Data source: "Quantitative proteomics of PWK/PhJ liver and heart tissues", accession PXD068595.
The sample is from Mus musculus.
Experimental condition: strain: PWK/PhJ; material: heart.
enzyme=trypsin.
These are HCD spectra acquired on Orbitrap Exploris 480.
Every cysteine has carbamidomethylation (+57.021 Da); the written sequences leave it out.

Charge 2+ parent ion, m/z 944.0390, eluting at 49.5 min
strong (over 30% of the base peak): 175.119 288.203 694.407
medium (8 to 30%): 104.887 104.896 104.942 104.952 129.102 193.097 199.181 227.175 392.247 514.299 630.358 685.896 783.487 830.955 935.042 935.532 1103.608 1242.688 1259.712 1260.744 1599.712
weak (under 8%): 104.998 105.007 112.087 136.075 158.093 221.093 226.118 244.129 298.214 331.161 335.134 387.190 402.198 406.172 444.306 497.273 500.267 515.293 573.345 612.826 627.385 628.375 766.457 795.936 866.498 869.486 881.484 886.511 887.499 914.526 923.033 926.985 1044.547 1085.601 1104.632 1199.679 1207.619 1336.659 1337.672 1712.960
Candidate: ILASDKPYILAEELRR, 99%
Mods: none; Error: +0.5 ppm; Explained intensity: 56%; Bond coverage: 9 of 15; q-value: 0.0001; Source protein: Alpha-actinin-2 (Actn2, Q9JI91); Protein positions: 837-852; Organism: Mus musculus
Fragment annotation: y1 at 175.12, y3 at 444.31, y4 at 573.35, y7 at 886.51, y10 at 1259.71, y10++ at 630.36, y11++ at 694.41, y14++ at 830.96, y15++ at 887.50, b2 at 227.18, b3 at 298.21, b5 at 500.27, b15 at 1712.96, y1-NH3 at 158.09, y7-NH3 at 869.49, y10-NH3 at 1242.69, y11-NH3++ at 685.90, a2 at 199.18, precursor-H2O++ at 935.04, precursor-NH3++ at 935.53, internal-DK at 244.13, internal-SDK at 331.16, internal-LASD at 387.19, internal-ASDK at 402.20, immonium R-NH3 at 112.09, immonium Y at 136.08
Probably co-isolated: GYNAQEYYDRIPELR (2+, m/z 943.96): b2 at 221.09, y2 at 288.20, b3 at 335.13, b4 at 406.17, y4 at 514.30, y5 at 627.39, y6 at 783.49, b13 at 1599.71